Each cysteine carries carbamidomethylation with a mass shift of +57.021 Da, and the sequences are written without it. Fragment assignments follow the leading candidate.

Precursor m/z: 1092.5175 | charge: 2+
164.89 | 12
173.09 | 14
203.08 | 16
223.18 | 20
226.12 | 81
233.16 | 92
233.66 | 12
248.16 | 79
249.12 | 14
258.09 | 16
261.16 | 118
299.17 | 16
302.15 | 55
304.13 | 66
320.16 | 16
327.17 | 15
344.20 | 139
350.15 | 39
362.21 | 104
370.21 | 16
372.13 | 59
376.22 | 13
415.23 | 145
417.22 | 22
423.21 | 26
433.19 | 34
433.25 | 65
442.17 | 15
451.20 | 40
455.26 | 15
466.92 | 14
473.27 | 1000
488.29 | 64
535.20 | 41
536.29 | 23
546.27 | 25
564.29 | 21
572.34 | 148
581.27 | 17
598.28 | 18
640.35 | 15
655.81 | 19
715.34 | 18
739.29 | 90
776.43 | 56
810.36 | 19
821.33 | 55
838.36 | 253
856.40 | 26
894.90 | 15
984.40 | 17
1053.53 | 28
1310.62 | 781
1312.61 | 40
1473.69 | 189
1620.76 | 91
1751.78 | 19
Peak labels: y2 (248.16), y3 (376.22), y4 (473.27), y5 (572.34), y7 (776.43), y9 (1053.53), y11 (1310.62), y11++ (655.81), y12 (1473.69), y13 (1620.76), y14 (1751.78), b2 (261.16), b3 (362.21), b4 (433.25), b5 (564.29), y4-H2O (455.26), y10-H2O++ (598.28), b3-H2O (344.20), b4-H2O (415.23), b5-H2O (546.27), b7-H2O (856.40), a2 (233.16), a5 (536.29), int(TA) (173.09), int(AM) (203.08), int(PQ) (226.12), int(FT) (249.12), int(PC) (258.09), int(FTA-H2O) (302.15), int(TAM) (304.13), int(FTA) (320.16), int(PQT) (327.17), int(AMF) (350.15), int(PCN) (372.13), int(FTAM) (451.20), int(YPCN) (535.20), int(PCNYGF) (739.29)
Rank 1: LFTAMFYPCNYGFVPQTK
Estimated probability: 99%
Alternative assignments: nothing close
Modified residues: only the fixed ones
Theoretical neutral mass: 2183.0220 Da
Error: -0.7 ppm
Explained intensity: 84%
Bond coverage: 12 of 17
Protein match: Inorganic pyrophosphatase (ppa, A0A060HJW0)
Position in protein: 46-63

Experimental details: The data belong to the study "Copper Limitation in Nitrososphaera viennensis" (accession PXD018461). The sample material stems from Nitrososphaera viennensis EN76. The sample: strain: EN76; material: cells; treatment: copper limitation (TETA chelator); time: 13 days; extract: TRIzol protein extract. The peptides result from digestion with trypsin. Mass spectrometer: Q Exactive Plus. Multiply charged fragments may be listed at their singly charged m/z, since the data were charge-deconvoluted.